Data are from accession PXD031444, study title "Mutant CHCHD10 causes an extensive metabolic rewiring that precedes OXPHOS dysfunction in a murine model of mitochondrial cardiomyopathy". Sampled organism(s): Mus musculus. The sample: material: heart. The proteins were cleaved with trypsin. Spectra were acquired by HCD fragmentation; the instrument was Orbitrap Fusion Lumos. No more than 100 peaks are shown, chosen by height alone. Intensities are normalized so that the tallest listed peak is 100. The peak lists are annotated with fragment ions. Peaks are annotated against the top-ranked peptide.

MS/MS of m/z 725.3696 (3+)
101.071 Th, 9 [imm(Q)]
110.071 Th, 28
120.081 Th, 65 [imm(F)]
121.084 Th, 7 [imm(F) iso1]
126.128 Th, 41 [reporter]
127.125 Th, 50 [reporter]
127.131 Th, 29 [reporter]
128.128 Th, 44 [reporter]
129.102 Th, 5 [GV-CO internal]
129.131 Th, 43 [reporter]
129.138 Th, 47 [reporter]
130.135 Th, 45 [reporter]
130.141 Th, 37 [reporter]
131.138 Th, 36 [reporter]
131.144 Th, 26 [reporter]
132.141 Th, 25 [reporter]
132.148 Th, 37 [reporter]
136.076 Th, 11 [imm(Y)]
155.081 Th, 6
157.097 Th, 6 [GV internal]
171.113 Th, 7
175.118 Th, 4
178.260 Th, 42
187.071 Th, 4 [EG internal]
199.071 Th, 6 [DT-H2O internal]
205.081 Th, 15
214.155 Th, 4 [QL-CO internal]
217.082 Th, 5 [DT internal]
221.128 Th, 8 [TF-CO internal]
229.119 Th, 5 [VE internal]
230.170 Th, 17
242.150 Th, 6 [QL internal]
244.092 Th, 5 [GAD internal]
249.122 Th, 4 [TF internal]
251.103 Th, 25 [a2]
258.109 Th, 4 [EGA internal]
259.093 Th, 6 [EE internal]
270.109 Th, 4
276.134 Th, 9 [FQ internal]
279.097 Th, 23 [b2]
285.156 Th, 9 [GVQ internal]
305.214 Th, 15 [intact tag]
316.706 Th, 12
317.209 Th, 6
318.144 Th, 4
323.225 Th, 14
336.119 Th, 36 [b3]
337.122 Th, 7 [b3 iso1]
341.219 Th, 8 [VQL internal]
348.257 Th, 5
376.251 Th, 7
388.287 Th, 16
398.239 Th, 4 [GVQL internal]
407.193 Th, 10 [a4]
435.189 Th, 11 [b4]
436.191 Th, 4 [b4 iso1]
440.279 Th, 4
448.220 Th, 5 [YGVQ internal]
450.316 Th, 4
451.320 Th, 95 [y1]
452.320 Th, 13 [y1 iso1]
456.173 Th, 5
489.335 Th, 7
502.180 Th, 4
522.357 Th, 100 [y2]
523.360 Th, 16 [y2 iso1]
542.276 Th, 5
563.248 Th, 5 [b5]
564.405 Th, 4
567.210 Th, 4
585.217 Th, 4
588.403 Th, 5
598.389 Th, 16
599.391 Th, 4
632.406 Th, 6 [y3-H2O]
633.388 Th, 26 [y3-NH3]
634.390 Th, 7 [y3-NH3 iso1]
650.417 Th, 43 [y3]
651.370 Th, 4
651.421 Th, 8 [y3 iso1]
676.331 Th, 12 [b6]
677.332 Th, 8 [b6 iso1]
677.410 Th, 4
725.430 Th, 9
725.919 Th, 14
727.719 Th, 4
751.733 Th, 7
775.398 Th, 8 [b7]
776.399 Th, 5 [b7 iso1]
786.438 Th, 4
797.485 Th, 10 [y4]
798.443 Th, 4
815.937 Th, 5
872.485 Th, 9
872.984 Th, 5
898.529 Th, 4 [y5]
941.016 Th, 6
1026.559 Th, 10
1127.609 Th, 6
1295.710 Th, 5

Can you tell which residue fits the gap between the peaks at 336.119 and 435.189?
Gap of 99.070 observed, consistent with residue mass 99.068 for valine (V).

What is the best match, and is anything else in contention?
DYGVQLVEEGADTFQAK[TMTpro]
Estimated confidence: 99%

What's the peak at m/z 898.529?
Identity of m/z 898.529: y5 - the last 5 residues (TFQAK), charge 1+.

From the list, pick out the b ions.
b2, b3, b4, b5, b6 and b7.

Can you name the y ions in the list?
y1, y2, y3, y4 and y5.